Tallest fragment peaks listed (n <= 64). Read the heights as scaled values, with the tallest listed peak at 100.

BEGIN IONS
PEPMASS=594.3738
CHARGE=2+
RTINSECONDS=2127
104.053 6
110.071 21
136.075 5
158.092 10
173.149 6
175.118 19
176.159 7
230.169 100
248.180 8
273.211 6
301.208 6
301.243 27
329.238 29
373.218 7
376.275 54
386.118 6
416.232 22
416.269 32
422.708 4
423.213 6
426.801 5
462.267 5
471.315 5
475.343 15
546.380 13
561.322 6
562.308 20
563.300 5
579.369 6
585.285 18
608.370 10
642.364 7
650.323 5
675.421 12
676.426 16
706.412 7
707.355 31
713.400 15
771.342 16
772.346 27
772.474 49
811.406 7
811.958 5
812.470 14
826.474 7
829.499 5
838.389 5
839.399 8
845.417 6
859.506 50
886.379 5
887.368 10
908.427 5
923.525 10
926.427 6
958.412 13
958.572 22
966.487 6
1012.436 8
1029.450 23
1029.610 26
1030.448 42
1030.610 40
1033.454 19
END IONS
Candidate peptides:
- [+229.1629]-VSPEAVK[+229.1629]	99%
Calculated mass: 1186.7327 Da
Intensity explained: 41%
Cleavages seen: 6 of 6
Species: Felis catus
Neutral mass: 1186.733 Da
Identified fragments:
- intact tag, 230.17
- a1, 301.24
- b1, 329.24
- y1, 376.28
- b2, 416.27
- y2, 475.34
- y3, 546.38
- b4, 642.36
- y4, 675.42
- b5, 713.40
- y5, 772.47
- b6, 812.47
- y6, 859.51

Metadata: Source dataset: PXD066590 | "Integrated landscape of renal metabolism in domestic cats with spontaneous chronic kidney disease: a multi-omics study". The sample under study is from Felis catus. Experimental condition: material: kidney cortex. Digestion protease: trypsin. MS instrument: Orbitrap Fusion Lumos.